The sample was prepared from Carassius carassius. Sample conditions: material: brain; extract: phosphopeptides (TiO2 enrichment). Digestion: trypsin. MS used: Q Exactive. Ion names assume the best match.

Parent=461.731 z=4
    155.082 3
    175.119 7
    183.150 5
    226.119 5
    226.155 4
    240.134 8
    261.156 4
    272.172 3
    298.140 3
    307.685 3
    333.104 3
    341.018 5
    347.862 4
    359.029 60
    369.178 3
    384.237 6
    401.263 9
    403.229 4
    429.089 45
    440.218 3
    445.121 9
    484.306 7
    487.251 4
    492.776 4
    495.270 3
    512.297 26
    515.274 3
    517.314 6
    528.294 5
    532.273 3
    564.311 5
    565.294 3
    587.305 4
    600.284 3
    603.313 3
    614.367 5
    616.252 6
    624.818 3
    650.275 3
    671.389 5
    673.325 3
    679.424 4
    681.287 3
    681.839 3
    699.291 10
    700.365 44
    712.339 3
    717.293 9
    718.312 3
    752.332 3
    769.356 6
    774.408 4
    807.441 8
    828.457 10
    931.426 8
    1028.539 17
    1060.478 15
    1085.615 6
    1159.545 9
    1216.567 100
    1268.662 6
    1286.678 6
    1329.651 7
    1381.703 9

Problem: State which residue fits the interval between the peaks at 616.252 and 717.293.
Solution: The spacing of 101.041 matches threonine (T), whose residue mass is 101.048.

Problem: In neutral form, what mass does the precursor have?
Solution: Subtract 1.00728 from the m/z and multiply the result by 4: 1842.895 Da.

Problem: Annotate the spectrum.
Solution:
* 261.156 = y2+
* 403.229 = y4+
* 532.273 = y5+
* 603.313 = y6+
* 700.365 = y7+
* 828.457 = y8+
* 1028.539 = y10+
* 564.311 = y11++
* 616.252 = b6+
* 717.293 = b7+
* 699.291 = b7-H2O+
* 712.339 = b14-H2O++

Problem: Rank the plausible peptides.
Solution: N[Deamidated]GAKDETVAEKPAEAANK (90%)